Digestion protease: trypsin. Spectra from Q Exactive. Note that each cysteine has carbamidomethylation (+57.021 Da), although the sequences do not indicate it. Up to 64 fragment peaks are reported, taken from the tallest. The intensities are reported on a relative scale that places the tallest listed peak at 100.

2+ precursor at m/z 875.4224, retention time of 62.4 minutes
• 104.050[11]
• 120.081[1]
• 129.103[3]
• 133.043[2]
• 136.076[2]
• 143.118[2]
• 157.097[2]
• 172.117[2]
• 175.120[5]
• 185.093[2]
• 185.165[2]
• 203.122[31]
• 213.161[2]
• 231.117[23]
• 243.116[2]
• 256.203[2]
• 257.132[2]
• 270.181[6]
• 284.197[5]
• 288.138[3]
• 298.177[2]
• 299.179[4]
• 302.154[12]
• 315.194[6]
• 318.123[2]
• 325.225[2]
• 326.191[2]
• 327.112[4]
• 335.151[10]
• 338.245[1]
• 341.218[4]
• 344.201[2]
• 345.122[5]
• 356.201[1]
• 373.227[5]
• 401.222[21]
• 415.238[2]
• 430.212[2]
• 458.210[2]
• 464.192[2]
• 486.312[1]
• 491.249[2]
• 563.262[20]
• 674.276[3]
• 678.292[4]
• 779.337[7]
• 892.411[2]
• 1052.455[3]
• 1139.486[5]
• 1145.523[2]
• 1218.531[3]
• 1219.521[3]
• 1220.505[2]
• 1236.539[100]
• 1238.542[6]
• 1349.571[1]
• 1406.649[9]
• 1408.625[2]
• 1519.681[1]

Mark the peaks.
mz,ion
133.043,immonium C(cam)
157.097,internal PS-CO
175.120,y(1)
185.093,internal PS
185.165,internal VI-CO
203.122,a(2)
213.161,internal VI
231.117,b(2)
270.181,internal VIG
284.197,internal IGI
298.177,internal IPS
318.123,y(2)-NH3
326.191,b(3)-H2O
327.112,internal PSC-H2O
335.151,y(2)
344.201,b(3)
345.122,internal PSC
373.227,a(4)
401.222,b(4)
458.210,internal IPSC
464.192,y(3)
563.262,y(4)
678.292,y(5)
779.337,y(6)
1052.455,y(8)
1139.486,y(9)
1218.531,y(10)-H2O
1219.521,y(10)-NH3
1236.539,y(10)
1406.649,y(12)

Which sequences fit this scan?
MVIGIPSCITDVECR 99%

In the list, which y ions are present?
y1, y2, y3, y4, y5, y6, y8, y9, y10 and y12.